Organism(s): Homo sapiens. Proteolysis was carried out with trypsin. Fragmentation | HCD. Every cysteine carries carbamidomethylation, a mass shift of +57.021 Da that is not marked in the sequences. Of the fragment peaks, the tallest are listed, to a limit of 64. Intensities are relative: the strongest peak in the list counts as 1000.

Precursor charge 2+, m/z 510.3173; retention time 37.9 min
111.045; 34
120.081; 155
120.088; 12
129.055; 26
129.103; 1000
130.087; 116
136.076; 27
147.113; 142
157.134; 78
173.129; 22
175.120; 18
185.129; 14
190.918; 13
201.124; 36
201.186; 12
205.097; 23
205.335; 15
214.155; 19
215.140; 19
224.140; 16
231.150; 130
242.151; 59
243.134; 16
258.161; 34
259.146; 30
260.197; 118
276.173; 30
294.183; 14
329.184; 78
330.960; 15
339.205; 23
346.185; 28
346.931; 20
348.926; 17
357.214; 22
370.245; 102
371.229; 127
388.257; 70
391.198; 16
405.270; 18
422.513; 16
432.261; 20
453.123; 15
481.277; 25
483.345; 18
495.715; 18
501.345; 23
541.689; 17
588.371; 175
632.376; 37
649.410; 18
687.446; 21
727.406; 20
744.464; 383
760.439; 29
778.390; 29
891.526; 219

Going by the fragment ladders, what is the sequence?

Neutral mass 1018.620 Da (precursor m/z 510.3173, 2+).

y ions: C-terminus first, starting mass water plus a proton (19.018):
y1 147.113: +128.095 = K
y2 260.197: +113.084 = L/I
y3 388.257: +128.060 = Q
y4 501.345: +113.088 = L/I
y5 588.371: +87.026 = S
y6 687.446: +99.075 = V
y7 744.464: +57.018 = G
y8 891.526: +147.062 = F
Spacing between the final y ion and MH+: 128.10 = K

b ions in order from the N-terminus, measured from a proton (1.007):
b2 276.173: +275.166 = a gap that fits F + K (order open)
b? 432.261: +156.088 = a gap that fits R, or G + V (order open)
b? 632.376: +200.115 = a gap that fits L/I + S, or T + V (order open)
b? 760.439: +128.063 = Q
MH+ minus water minus the last b ion: 241.18 = a gap that fits K + L/I (order open)

Result: KFGVSIQLK, 1018.618 Da (calculated). The mass differences alone cannot distinguish L from I.

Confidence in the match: very high, 99%
Fragment matches: immonium F 120.08 | y1-18 129.10 | y1-17 130.09 | y1 147.11 | internal-SI-28 173.13 | internal-SI 201.12 | internal-FG 205.10 | internal-IQ-28 214.16 | internal-IQ 242.15 | b2-18 258.16 | b2-17 259.15 | y2 260.20 | b2 276.17 | internal-SIQ 329.18 | internal-GVSI 357.21 | y3-18 370.25 | y3-17 371.23 | y3 388.26 | internal-FGVS 391.20 | b4 432.26 | y4 501.35 | y5 588.37 | b6 632.38 | y6 687.45 | y7 744.46 | b7 760.44 | y8 891.53